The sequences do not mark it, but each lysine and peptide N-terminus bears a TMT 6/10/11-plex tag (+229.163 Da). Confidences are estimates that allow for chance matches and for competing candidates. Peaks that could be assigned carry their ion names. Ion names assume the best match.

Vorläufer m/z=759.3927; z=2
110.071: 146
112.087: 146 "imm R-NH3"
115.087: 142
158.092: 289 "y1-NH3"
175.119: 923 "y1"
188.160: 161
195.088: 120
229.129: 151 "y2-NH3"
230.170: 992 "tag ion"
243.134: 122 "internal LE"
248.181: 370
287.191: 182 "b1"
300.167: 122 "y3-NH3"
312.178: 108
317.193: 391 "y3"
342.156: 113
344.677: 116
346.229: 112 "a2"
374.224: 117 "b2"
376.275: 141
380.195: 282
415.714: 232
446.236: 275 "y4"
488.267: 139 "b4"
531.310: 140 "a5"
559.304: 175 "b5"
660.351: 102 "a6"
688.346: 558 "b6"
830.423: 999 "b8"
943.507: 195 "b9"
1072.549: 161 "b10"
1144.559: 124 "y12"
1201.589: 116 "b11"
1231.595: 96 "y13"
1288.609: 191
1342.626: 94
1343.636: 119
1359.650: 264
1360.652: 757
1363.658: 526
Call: GSGGAEAALEEAAR (99%)
PTMs: only the fixed ones; Molecular formula: C59[13C]4H105N18[15N]O24; Monoisotopic mass: 1516.7684 Da; Precursor mass error: +1.6 ppm; Share of listed intensity explained: 63%; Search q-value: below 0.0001; From protein: Metallo-beta-lactamase domain-containing protein 1 (MBLAC1, A4D2B0)

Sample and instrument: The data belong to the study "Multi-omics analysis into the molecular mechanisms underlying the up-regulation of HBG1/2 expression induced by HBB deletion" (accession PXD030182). Species of origin: Homo sapiens. Sample details: strain: HUDEP2; material: cells; mixed conditions: wild type and HBB knockout. Cleavage enzyme: trypsin. The peptide ions were fragmented by HCD; the mass spectrometer was LTQ Orbitrap.